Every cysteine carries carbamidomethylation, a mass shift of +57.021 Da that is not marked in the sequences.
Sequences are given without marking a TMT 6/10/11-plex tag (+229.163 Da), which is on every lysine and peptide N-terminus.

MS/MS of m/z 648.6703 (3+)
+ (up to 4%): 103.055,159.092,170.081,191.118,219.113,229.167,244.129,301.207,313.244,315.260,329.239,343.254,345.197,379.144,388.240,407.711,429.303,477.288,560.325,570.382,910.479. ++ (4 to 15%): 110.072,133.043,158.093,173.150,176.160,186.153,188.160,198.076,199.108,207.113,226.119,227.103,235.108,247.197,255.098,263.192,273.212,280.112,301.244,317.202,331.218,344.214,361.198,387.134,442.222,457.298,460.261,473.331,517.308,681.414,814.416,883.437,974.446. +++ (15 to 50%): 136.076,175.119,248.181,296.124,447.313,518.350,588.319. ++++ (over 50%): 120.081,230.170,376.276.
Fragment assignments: 376.28 y(1) +K; 447.31 y(2) +A; 518.35 y(3) +A; 681.41 y(4) +Y; 331.22 b(1) +T; 460.26 b(2) +E; 588.32 b(3) +Q; 814.42 b(5) +PE; 974.45 b(6) +C; 429.30 y(2)-H2O; 560.33 a(3); 191.12 internal-FA-CO; 199.11 internal-PE-CO; 207.11 internal-AY-CO; 219.11 internal-FA; 226.12 internal-QP; 227.10 internal-PE; 235.11 internal-AY; 379.14 internal-CFA; 387.13 internal-PEC; 120.08 F immonium; 133.04 C(cam) immonium; 136.08 Y immonium; 230.17 cleaved tag
Match: TEQPECFAAYAAK (confident)
PTMs: only the fixed ones | Molecular formula: C81[13C]8H136N18[15N]2O26S | Share of listed intensity explained: 66% | From protein: Uncharacterized protein (EMIHUDRAFT_371199, R1DEV1) | Precursor neutral mass: 1942.989 Da | Residues whose order the peaks leave open: P4-E5, F7-A9

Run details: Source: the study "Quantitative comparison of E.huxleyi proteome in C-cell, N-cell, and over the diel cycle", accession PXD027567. Sample source (organism): Emiliania huxleyi. Protease for the digest: trypsin. Recorded with HCD fragmentation (instrument: Q Exactive HF).